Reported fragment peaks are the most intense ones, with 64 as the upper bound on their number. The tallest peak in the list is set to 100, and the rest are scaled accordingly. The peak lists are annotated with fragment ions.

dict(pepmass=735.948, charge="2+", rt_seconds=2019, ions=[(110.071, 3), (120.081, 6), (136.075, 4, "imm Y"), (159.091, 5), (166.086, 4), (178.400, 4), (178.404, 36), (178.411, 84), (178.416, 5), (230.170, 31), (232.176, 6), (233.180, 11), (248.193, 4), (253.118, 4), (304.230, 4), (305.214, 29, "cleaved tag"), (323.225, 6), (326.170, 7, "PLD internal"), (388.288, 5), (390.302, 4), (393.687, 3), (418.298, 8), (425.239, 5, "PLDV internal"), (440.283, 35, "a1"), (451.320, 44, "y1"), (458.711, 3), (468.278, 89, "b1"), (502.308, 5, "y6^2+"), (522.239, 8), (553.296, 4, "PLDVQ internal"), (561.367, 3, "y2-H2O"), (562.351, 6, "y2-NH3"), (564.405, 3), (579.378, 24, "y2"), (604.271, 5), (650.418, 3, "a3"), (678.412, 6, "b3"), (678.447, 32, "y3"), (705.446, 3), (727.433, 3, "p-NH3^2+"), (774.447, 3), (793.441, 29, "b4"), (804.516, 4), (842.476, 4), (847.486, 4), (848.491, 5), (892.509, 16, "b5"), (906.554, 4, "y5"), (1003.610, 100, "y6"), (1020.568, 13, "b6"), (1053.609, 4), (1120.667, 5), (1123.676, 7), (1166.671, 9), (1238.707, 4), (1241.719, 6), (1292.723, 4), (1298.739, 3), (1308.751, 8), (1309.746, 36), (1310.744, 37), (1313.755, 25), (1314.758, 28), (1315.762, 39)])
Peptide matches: {"[+304.2071]-YPLDVQK[+304.2071]": "90%"}
Calculated mass: 1469.8739 Da
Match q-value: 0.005
Protein: Probable RNA polymerase II nuclear localization protein SLC7A6OS (SLC7A6OS, Q96CW6)
Position in protein: 290-296
Protein's organism: Homo sapiens
Precursor neutral mass: 1469.881 Da

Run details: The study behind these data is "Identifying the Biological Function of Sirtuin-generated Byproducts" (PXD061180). The sample comes from Homo sapiens. Recorded for this sample: strain: HCT116; material: cell lysate; extract: soluble fraction after 48-58 °C heat gradient; multiplexed treatments: water control, O-acetyl-ADP-ribose, ADP-ribose, nicotinamide, NAD, AMP (1 mM each). Protein digestion was performed with trypsin. Measured on Orbitrap Fusion Lumos (HCD).